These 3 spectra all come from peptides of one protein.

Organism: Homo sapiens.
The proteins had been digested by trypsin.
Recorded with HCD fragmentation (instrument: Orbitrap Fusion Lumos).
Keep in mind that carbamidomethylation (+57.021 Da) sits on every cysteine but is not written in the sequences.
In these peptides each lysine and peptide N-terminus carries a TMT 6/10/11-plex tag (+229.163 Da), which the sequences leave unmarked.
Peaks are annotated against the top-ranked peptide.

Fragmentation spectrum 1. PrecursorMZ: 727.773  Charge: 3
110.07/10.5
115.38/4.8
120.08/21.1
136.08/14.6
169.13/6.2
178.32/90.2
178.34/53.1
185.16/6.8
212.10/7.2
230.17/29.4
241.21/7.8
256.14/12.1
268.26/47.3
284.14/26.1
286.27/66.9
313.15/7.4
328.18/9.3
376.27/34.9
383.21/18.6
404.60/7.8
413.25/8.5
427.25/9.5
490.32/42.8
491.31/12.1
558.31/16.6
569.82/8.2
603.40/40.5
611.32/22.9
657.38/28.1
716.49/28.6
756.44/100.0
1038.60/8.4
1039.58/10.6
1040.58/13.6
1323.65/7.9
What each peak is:
| m/z | ion |
|---|---|
| 376.27 | y1 +K |
| 490.32 | y2 +N |
| 603.40 | y3 +L |
| 716.49 | y4 +I |
| 558.31 | b3 +VND |
| 657.38 | b4 +V |
| 756.44 | b5 +V |
| 1039.58 | b7 +PW |
| 328.18 | internal-VLD |
| 383.21 | internal-VPW |
| 427.25 | internal-VLDV |
| 611.32 | internal-PWVLD |
| 230.17 | tag ion |
| 1040.58 | b7 iso1 |
Shortlist:
1. VNDVVPWVLDVILNK | confident, 99%

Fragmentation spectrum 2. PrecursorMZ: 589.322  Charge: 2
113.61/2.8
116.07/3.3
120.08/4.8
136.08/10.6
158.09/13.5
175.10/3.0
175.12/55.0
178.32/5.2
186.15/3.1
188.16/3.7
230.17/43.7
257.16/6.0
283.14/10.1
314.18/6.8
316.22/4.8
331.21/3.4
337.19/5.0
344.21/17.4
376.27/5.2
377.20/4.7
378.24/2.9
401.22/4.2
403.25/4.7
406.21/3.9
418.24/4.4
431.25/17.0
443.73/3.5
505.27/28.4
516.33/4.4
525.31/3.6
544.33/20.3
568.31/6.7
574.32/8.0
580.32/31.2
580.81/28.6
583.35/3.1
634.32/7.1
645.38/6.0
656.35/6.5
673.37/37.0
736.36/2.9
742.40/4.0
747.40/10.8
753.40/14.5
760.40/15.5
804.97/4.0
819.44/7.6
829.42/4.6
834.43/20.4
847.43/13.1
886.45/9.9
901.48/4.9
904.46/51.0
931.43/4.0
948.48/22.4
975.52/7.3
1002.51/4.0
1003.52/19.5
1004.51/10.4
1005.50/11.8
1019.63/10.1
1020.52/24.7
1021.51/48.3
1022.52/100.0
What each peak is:
| m/z | ion |
|---|---|
| 175.12 | y1 +R |
| 331.21 | y3 +GV |
| 418.24 | y4 +S |
| 505.27 | y5 +S |
| 634.32 | y6 +E |
| 747.40 | y7 +L |
| 834.43 | y8 +S |
| 344.21 | b1 +N |
| 431.25 | b2 +S |
| 544.33 | b3 +L |
| 673.37 | b4 +E |
| 760.40 | b5 +S |
| 847.43 | b6 +S |
| 904.46 | b7 +G |
| 1003.52 | b8 +V |
| 158.09 | y1-NH3 |
| 257.16 | y2-NH3 |
| 314.18 | y3-NH3 |
| 401.22 | y4-NH3 |
| 656.35 | b4-NH3 |
| 742.40 | b5-H2O |
| 829.42 | b6-H2O |
| 886.45 | b7-H2O |
| 316.22 | a1 |
| 403.25 | a2 |
| 516.33 | a3 |
| 645.38 | a4 |
| 819.44 | a6 |
| 580.32 | precursor-H2O++ |
| 580.81 | precursor-NH3++ |
| 230.17 | tag ion |
Shortlist:
1. NSLESSGVR | confident, 99%

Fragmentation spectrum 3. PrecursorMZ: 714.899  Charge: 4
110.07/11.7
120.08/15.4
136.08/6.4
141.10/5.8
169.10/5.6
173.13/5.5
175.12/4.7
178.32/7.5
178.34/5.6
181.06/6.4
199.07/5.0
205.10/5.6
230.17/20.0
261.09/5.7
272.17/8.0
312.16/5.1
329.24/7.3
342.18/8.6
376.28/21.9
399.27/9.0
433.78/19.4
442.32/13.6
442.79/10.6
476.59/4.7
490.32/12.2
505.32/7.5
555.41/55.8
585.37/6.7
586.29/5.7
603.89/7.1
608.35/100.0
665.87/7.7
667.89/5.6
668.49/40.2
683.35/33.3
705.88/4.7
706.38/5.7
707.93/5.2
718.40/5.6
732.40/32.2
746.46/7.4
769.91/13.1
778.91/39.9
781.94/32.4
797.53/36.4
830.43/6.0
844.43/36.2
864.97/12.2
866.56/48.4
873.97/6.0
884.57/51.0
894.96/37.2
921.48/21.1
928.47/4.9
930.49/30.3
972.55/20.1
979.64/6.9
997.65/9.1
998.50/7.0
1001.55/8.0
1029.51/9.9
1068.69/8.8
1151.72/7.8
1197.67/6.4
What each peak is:
| m/z | ion |
|---|---|
| 376.28 | y1 +K |
| 505.32 | y2 +E |
| 746.46 | y4 +LQ |
| 972.55 | y6 +PE |
| 608.35 | y8++ +SR |
| 665.87 | y9++ +D |
| 476.59 | y10+++ +P |
| 778.91 | y11++ +E |
| 844.43 | y12++ +M |
| 894.96 | y13++ +T |
| 329.24 | b1 +V |
| 442.32 | b2 +L |
| 555.41 | b3 +L |
| 668.49 | b4 +I |
| 797.53 | b5 +E |
| 884.57 | b6 +S |
| 997.65 | b7 +L |
| 1068.69 | b8 +A |
| 1197.67 | y8-H2O |
| 705.88 | y10-NH3++ |
| 769.91 | y11-H2O++ |
| 866.56 | b6-H2O |
| 979.64 | b7-H2O |
| 1151.72 | b9-H2O |
| 261.09 | internal-ME |
| 230.17 | tag ion |
| 706.38 | y10-NH3++ iso1 |
Shortlist:
1. VLLIESLATMEPDSRPELQEK | confident, 99%

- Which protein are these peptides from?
  Proteasome adapter and scaffold protein ECM29 (ECPAS, Q5VYK3).